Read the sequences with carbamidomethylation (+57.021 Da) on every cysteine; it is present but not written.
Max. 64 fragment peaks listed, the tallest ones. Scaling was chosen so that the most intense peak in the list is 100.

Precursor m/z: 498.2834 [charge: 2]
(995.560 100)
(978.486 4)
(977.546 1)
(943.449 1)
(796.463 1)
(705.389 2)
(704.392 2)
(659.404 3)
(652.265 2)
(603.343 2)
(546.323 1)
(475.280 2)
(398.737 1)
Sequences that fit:
#1 AGAHLK(hib)GGAK: less likely, 25%
#2 AGAHLKGGAK(hib): less likely, 10%
Precursor neutral mass: 994.552 Da
Peak labels, assuming the first:
398.737	y7^2
546.323	y5
659.404	y6
796.463	y7
995.560	precursor

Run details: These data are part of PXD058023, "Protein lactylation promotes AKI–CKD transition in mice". The sample originates from Mus musculus. Digest: trypsin. The mass spectrometer used for acquisition was timsTOF Pro. Peaks come from MaxQuant's processed lists, in which most multiply charged fragments are given as 1+.